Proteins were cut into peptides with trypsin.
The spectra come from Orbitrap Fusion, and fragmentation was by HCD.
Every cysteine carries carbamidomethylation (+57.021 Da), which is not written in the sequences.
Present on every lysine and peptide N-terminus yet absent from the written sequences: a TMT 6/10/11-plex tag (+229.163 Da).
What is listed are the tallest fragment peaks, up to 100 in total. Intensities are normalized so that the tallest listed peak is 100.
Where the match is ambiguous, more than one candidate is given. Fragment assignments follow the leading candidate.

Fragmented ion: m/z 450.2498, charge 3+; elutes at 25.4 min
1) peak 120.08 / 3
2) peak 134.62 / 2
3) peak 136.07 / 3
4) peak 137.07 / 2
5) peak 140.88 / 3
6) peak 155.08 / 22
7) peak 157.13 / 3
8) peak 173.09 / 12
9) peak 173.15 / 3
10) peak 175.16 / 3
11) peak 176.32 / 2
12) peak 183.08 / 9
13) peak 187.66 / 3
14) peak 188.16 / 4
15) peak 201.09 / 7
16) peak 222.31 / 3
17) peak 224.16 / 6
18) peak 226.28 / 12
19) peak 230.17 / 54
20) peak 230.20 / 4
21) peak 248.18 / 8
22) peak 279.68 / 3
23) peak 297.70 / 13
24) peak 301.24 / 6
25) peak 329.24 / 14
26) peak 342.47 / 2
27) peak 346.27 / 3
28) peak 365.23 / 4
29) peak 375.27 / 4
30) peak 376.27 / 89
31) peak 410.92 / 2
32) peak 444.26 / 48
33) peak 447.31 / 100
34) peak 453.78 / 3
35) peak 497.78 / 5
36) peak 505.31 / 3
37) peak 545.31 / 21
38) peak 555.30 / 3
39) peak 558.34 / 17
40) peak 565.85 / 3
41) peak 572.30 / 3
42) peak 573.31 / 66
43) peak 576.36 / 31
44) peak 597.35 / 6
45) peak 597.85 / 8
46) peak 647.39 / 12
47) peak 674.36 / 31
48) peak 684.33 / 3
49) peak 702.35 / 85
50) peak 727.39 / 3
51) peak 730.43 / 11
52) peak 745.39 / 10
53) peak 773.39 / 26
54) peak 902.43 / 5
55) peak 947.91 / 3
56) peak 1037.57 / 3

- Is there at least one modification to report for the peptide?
  None to report.

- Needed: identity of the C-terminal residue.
  Lysine [K].

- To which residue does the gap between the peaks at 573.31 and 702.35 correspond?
  The match is glutamate (E): gap 129.04, residue mass 129.04.

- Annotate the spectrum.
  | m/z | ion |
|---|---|
| 376.27 | y1 +K |
| 447.31 | y2 +A |
| 224.16 | y2^2 |
| 576.36 | y3 +E |
| 647.39 | y4 +A |
| 329.24 | b1 +V |
| 444.26 | b2 +D |
| 573.31 | b3 +E |
| 702.35 | b4 +E |
| 773.39 | b5 +A |
| 902.43 | b6 +E |
| 558.34 | y3-18 |
| 279.68 | y3-18^2 |
| 555.30 | b3-18 |
| 301.24 | a1 |
| 545.31 | a3 |
| 674.36 | a4 |
| 745.39 | a5 |
| 173.09 | internal EA-28 |
| 183.08 | internal EA-18 |
| 201.09 | internal EA |
| 230.17 | whole tag |

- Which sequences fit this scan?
  #1 VDEEAEAK - 99%

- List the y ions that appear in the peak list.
  y1, y2, y3 and y4.

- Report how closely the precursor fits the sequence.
  By calculation the m/z is 450.2502, which means an error of -0.9 ppm.

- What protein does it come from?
  Pre-rRNA-processing protein TSR1 homolog (TSR1, Q2NL82), residues 463 to 470.